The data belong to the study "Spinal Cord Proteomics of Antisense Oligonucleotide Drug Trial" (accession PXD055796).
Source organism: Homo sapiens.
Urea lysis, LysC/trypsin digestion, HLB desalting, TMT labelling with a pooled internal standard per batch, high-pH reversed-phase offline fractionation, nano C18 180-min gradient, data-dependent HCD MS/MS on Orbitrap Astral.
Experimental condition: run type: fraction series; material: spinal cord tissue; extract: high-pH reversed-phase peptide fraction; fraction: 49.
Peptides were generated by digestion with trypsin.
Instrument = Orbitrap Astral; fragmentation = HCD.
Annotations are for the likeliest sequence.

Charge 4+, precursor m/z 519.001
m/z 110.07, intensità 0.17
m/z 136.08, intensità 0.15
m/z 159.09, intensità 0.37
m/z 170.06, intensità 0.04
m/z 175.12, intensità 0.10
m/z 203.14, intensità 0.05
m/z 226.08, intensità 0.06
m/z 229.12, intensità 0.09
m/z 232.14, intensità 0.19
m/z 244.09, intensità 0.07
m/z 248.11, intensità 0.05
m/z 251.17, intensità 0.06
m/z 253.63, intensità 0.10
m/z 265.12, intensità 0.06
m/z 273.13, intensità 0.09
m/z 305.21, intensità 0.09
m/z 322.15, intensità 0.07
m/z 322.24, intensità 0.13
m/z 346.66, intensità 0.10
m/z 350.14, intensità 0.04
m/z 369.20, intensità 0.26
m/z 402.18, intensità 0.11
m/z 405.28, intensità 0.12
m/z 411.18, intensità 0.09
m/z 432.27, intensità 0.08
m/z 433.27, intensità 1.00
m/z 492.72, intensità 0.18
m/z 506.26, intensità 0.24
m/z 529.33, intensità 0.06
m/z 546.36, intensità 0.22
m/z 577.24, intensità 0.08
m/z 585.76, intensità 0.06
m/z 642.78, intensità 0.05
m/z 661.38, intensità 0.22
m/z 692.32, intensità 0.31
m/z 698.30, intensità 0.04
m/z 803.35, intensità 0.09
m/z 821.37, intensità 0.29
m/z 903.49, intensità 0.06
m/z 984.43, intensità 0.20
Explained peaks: 110.07 is imm. H; 136.08 is imm. Y; 159.09 is imm. W; 175.12 is y1+; 229.12 is int(ID); 232.14 is y2+; 244.09 is int(DQ); 253.63 is y4++; 305.21 is cleaved tag; 346.66 is y6++; 369.20 is y3+; 402.18 is y7-H2O++; 405.28 is a1+; 411.18 is y7++; 433.27 is b1+; 492.72 is y8++; 506.26 is y4+; 529.33 is b2-NH3+; 546.36 is b2+; 577.24 is y9-NH3++; 585.76 is y9++; 642.78 is y10++; 661.38 is b3+; 692.32 is y6+; 698.30 is y11-NH3++; 803.35 is y7-H2O+; 821.37 is y7+; 903.49 is b5+; 984.43 is y8+
Proposed peptides:
1) [+304.2071]-QIDQNWYEGEHHGR: high, 99%
Chemical formula: C84[13C]7H130N26[15N]2O28 | Residues the ladder does not order: G9-E10